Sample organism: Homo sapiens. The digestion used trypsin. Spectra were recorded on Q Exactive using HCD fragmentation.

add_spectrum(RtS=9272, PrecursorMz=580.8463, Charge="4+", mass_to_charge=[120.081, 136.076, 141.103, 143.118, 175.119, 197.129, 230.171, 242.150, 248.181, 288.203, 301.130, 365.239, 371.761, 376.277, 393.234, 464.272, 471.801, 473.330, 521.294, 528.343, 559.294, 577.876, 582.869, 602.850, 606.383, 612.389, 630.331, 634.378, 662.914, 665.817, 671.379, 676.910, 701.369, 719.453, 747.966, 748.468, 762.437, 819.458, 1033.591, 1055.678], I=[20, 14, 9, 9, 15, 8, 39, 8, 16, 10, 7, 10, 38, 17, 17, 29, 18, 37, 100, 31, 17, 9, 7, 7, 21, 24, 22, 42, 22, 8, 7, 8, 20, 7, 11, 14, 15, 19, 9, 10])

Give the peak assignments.
| m/z | ion |
|---|---|
| 376.277 | y1 |
| 473.330 | y2 |
| 371.761 | y4^2+ |
| 471.801 | y6^2+ |
| 1055.678 | y7 |
| 528.343 | y7^2+ |
| 577.876 | y8^2+ |
| 393.234 | b1 |
| 464.272 | b2 |
| 521.294 | b3 |
| 634.378 | b4 |
| 762.437 | b5 |
| 819.458 | b6 |
| 612.389 | y9-H2O^2+ |
| 365.239 | a1 |
| 606.383 | a4 |
| 242.150 | internal-LQ |
| 136.076 | imm. Y |
| 230.171 | whole tag |

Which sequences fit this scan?
#1 [TMT6plex]-YAGLQGLM[Oxidation]SVLAEIRPK[TMT6plex] 90%